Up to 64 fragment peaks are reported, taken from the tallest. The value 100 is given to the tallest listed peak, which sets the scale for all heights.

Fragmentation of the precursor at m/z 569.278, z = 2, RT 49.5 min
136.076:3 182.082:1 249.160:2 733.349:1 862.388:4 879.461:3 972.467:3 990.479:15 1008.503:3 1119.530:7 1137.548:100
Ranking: {"EENMRGVRF": "90%"}
Modifications: none
Monoisotopic mass: 1136.5397 Da
Explained intensity: 87%
Cleavages seen: 3 of 8
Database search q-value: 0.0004
From protein: Elongation factor 2 (EEF2, P13639)
Location: 694-702
Taxon: Homo sapiens
Labelled peaks: y7+ (879.461), b8+ (972.467), y8-H2O+ (990.479), y8+ (1008.503), precursor+ (1137.548)

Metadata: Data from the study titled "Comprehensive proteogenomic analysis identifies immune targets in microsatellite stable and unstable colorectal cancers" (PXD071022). Biological source: Homo sapiens. Keep in mind that nobody digested this sample with a protease before measuring it. The experiment used Orbitrap Ascend as its mass spectrometer.